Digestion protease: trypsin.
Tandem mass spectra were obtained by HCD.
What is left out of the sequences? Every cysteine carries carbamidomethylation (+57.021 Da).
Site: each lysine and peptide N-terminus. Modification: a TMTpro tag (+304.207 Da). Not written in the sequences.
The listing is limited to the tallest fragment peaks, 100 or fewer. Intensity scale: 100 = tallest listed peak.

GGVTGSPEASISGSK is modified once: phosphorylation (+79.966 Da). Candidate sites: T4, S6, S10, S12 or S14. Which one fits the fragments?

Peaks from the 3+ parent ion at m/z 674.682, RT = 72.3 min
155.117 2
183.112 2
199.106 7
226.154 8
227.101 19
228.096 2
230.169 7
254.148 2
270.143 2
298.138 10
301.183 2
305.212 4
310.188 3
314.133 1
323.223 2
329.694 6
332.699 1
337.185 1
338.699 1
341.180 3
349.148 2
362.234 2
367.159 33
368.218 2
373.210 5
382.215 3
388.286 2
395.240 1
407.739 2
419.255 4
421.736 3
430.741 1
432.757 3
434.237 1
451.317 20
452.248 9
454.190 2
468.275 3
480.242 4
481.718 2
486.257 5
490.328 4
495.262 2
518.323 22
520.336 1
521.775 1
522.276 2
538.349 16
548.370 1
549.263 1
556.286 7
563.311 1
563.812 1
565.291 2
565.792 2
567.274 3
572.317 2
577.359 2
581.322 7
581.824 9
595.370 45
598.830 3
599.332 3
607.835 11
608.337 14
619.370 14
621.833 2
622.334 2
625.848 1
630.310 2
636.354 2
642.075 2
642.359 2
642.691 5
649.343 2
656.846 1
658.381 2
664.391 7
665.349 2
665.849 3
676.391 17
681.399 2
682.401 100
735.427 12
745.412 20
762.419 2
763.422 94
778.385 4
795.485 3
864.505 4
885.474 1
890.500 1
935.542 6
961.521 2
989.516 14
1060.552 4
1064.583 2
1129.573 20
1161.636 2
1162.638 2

When tested against y4 at 682.401 and y5 at 795.485, the placement at S10 holds and the placement at S12 does not. What is seen for b6 at 763.422, b8 at 989.516 and b9 at 1060.552 fits S10 and does not fit S6. The signal assigned to y2 at 538.349, y3 at 595.370 and y4 at 682.401 is compatible with S10 and not with S14. The modification is on S10: GGVTGSPEAS[Phospho]ISGSK.

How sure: 0.99
Assignments:
  199.106 int PE-CO
  227.101 int PE
  298.138 int PEA
  305.212 intact tag
  314.133 int SPE
  332.699 y4-H2O++
  362.234 b1
  419.255 b2
  432.757 y6-H3PO4++
  451.317 y1
  468.275 y7-H3PO4++
  490.328 a3
  518.323 b3
  520.336 y2-H2O
  538.349 y2
  577.359 y3-H2O
  581.322 y9-H3PO4++
  581.824 y9-H3PO4++ isotope
  595.370 y3
  619.370 b4
  630.310 y9++
  658.381 b5-H2O
  664.391 y4-H2O
  676.391 b5
  682.401 y4
  735.427 a6
  745.412 b6-H2O
  763.422 b6
  795.485 y5
  864.505 y6-H3PO4
  935.542 y7-H3PO4
  961.521 a8
  989.516 b8
  1060.552 b9
  1064.583 y8-H3PO4
  1129.573 b10-H3PO4
  1161.636 y9-H3PO4
  1162.638 y9-H3PO4 isotope